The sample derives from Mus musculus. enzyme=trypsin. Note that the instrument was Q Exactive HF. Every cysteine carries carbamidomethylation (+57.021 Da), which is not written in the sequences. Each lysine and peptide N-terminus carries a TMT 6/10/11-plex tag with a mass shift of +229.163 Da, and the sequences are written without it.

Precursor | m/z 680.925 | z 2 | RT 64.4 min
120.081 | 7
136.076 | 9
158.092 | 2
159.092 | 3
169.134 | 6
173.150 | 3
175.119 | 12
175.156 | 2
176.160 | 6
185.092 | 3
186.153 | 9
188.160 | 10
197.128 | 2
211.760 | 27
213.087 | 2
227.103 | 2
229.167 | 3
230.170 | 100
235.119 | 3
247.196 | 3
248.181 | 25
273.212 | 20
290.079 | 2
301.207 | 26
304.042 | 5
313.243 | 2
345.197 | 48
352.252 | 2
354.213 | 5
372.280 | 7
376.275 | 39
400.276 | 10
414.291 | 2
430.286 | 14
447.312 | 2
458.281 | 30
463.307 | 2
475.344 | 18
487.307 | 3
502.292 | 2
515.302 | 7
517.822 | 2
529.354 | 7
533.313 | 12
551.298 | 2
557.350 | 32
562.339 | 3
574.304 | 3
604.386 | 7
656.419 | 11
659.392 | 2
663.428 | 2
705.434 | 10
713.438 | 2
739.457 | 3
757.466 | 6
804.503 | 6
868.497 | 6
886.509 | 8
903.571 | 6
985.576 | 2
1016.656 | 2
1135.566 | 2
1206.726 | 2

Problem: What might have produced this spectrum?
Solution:
1. DIVVTEVK (99%)

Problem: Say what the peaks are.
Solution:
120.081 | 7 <none>
136.076 | 9 <none>
158.092 | 2 <none>
159.092 | 3 <none>
169.134 | 6 <none>
173.150 | 3 <none>
175.119 | 12 <none>
175.156 | 2 <none>
176.160 | 6 <none>
185.092 | 3 <none>
186.153 | 9 <none>
188.160 | 10 <none>
197.128 | 2 <none>
211.760 | 27 <none>
213.087 | 2 <none>
227.103 | 2 <none>
229.167 | 3 <none>
230.170 | 100 <tag ion>
235.119 | 3 <none>
247.196 | 3 <none>
248.181 | 25 <none>
273.212 | 20 <none>
290.079 | 2 <none>
301.207 | 26 <none>
304.042 | 5 <none>
313.243 | 2 <none>
345.197 | 48 <b1>
352.252 | 2 <none>
354.213 | 5 <none>
372.280 | 7 <none>
376.275 | 39 <y1>
400.276 | 10 <none>
414.291 | 2 <none>
430.286 | 14 <a2>
447.312 | 2 <none>
458.281 | 30 <b2>
463.307 | 2 <none>
475.344 | 18 <y2>
487.307 | 3 <none>
502.292 | 2 <none>
515.302 | 7 <none>
517.822 | 2 <none>
529.354 | 7 <a3>
533.313 | 12 <none>
551.298 | 2 <none>
557.350 | 32 <b3>
562.339 | 3 <none>
574.304 | 3 <none>
604.386 | 7 <y3>
656.419 | 11 <b4>
659.392 | 2 <none>
663.428 | 2 <none>
705.434 | 10 <y4>
713.438 | 2 <none>
739.457 | 3 <b5-H2O>
757.466 | 6 <b5>
804.503 | 6 <y5>
868.497 | 6 <b6-H2O>
886.509 | 8 <b6>
903.571 | 6 <y6>
985.576 | 2 <b7>
1016.656 | 2 <y7>
1135.566 | 2 <none>
1206.726 | 2 <none>

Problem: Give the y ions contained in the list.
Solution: y1, y2, y3, y4, y5, y6 and y7.

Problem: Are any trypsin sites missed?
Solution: No missed cleavages.

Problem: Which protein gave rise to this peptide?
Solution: Molybdenum cofactor biosynthesis protein 1 (Mocs1, Q5RKZ7), residues 614 to 621.